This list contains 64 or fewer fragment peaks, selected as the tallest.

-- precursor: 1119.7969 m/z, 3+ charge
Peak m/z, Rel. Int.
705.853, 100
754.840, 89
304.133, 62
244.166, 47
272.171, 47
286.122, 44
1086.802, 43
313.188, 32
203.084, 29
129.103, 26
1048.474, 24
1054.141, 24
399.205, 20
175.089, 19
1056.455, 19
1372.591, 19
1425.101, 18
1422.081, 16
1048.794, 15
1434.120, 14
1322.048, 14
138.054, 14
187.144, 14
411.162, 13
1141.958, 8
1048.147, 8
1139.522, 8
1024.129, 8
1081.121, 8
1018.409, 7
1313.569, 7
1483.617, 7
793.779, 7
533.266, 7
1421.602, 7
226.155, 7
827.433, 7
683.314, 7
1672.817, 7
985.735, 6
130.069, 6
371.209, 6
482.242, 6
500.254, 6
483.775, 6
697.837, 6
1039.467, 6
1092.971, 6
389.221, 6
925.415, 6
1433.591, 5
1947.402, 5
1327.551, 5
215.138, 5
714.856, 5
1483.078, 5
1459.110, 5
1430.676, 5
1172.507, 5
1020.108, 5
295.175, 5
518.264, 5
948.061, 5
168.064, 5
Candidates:
1. MATLTSGGEKPNKDLESC[Carbamidomethyl]S[Phospho]DDDNQGSKS[Phospho]PK via the M+1 peak (uncertain)
2. MATLTSGGEKPNKDLES[Phospho]C[Carbamidomethyl]SDDDNQGSKS[Phospho]PK via the M+1 peak (outside chance)
Positional isomers that this scan does not fully resolve.
Protein match: G patch domain-containing protein 4 (GPATCH4, Q5T3I0)
Position in protein: 112-141
Taxon: Homo sapiens
Measured neutral mass: 3356.369 Da (M+1 peak)
Interpreted peaks, assuming the first:
y1-H2O 129.103
a2 175.089
b2 203.084
y2-H2O 226.155
y2 244.166
b3-H2O 286.122
b3 304.133
y3-H3PO4 313.188
b4-H2O 399.205
y3 411.162
b5-H2O 500.254
b5 518.264
y6 683.314
y8-H3PO4 827.433
y8 925.415
p-H3PO4+++ 1086.802
y20-H3PO4++ 1141.958
y11-H3PO4 1172.507
y24-H3PO4++ 1327.551
y26-H3PO4++ 1421.602
b14 1430.676
b16 1672.817

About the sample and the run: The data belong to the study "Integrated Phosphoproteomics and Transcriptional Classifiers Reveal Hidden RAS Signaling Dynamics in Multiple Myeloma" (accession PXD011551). The specimen is from Homo sapiens. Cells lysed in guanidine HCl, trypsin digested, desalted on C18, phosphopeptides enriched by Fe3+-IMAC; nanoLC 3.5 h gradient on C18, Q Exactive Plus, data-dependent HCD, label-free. Recorded for this sample: health: multiple myeloma; strain: AMO-1; extract: phosphopeptide enrichment (Fe3+-IMAC). Protease used: trypsin. Peptides were fragmented with HCD and the spectra were recorded on Q Exactive Plus.